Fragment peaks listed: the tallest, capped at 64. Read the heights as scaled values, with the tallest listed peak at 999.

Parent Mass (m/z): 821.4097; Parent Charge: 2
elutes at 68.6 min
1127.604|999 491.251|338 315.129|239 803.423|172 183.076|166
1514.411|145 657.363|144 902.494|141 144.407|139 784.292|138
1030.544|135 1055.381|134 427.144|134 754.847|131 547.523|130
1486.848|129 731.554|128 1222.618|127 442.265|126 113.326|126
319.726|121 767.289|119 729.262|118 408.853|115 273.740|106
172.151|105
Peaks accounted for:
- 803.423: y7
- 902.494: y8 +V
- 1030.544: y10 +GA
- 1127.604: y11 +P
- 183.076: b2-H2O
- 427.144: b4-NH3
- 315.129: int AEN
Sequence: EAENAPGAVTLDEVAR
Chance of being right: 0.90
Chemical formula: C68H112N20O27
Precursor mass error: +2.6 ppm
Intensity explained: 43%
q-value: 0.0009
Protein: Monocarboxylate transporter 1 (SLC16A1, A0A671V9E4)
Residues: 467-482
Neutral mass: 1640.805 Da

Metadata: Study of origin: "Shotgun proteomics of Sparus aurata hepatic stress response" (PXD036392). The material is from Sparus aurata. Sample conditions: material: liver; trial: net handling; time: 45 days. Proteins were subjected to digestion with trypsin. Instrument of acquisition: Q Exactive.